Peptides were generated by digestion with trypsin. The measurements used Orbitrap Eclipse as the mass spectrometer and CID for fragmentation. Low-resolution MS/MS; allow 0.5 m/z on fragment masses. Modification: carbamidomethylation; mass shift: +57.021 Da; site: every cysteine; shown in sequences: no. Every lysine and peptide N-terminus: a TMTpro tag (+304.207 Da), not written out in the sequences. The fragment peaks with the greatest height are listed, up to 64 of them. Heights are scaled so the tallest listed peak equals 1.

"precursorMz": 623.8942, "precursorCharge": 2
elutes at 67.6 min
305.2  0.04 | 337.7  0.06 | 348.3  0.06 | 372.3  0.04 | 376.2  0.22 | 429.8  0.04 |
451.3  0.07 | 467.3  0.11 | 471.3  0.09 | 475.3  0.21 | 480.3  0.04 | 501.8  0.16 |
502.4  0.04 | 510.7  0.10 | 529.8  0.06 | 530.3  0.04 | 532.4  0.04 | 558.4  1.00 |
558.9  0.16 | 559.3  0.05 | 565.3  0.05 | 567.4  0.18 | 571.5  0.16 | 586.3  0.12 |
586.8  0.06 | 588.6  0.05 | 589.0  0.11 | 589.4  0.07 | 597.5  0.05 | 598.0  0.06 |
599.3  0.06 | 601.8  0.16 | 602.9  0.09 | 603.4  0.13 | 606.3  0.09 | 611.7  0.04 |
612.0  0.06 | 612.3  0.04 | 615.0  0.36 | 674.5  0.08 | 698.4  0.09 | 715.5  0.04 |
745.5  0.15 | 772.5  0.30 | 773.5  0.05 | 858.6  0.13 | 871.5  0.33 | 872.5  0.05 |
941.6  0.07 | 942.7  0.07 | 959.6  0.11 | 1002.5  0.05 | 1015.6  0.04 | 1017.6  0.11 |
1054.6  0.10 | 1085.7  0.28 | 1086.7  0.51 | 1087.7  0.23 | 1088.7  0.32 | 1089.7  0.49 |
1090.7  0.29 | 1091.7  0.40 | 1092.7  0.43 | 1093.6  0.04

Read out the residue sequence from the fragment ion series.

Precursor record: m/z 623.8942 | charge 2+ | neutral mass 1245.774 Da.

y-ion ladder, read starting at the C-terminus, from H2O plus a proton (19.018):
y ion 502.4: +483.4 = a stretch of undetermined residues
y ion 715.5: +213.1 = a mass that would fit G + R, or N + V
y ion 772.5: +57.0 = G
y ion 871.5: +99.0 = V
From: last y ion; to: whole peptide (MH+); difference: 375.3 = A with the terminal +304.21

b ions in order from the N-terminus, measured from a proton (1.007):
b1 376.2: +375.2 = A with the terminal +304.21
b2 475.3: +99.1 = V
b3 532.4: +57.1 = G
b4 603.4: +71.0 = A
b5 674.5: +71.1 = A
b6 745.5: +71.0 = A
b7 858.6: +113.1 = L/I
b8 959.6: +101.0 = T
Taking water and the last b ion from MH+ leaves 269.2 = a mass that would fit L/I + R

So far the sequence reads AVGAAALT[269.2], with masses in place of the unread parts. Mass does not tell L from I, so L stands for either.

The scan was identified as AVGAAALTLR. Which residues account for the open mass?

- LR: calculated 269.185, observed 269.2
The peptide's calculated mass is 1245.773 Da.

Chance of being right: 99%
Peak labels: 502.4 (y4); 715.5 (y7); 772.5 (y8); 871.5 (y9); 376.2 (b1); 475.3 (b2); 532.4 (b3); 603.4 (b4); 674.5 (b5); 745.5 (b6); 858.6 (b7); 959.6 (b8); 372.3 (y3-NH3); 698.4 (y7-NH3); 941.6 (b8-H2O); 1054.6 (b9-H2O); 348.3 (a1); 615.0 (parent-H2O²⁺); 773.5 (y8 M+1); 872.5 (y9 M+1)